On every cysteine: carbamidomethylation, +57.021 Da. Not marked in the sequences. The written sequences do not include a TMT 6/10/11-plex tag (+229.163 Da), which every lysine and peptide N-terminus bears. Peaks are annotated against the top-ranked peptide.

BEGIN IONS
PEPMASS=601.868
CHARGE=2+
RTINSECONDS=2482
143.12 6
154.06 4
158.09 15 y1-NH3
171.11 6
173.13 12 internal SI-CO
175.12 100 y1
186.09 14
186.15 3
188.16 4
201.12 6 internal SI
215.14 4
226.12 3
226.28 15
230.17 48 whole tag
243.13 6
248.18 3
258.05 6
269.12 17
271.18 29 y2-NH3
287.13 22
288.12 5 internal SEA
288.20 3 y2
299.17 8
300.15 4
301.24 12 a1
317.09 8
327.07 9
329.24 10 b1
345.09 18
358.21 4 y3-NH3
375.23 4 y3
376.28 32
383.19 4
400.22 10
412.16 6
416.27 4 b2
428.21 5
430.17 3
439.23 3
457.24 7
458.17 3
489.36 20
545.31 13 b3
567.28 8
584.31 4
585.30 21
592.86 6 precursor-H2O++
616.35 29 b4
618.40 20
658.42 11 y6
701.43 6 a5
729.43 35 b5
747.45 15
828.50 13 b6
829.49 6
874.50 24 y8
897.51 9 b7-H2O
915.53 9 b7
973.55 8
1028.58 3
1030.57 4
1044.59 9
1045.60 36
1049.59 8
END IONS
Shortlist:
* VSEAIVSIR - 99%
Modifications: only the fixed ones; Chemical formula: C50[13C]4H96N13[15N]O16; Bond coverage: 8 of 8; Measured neutral mass: 1201.721 Da; Order not shown by the fragments: none

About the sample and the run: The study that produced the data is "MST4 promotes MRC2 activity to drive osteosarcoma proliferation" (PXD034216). Material from Homo sapiens was analysed. Sample conditions: strain: SaOS-2; material: osteosarcoma cells; tmt mix: MST4 overexpression and empty vector control, three replicates each. Proteolysis was carried out with trypsin. Instrument used: Orbitrap Fusion. Fragmentation used: HCD.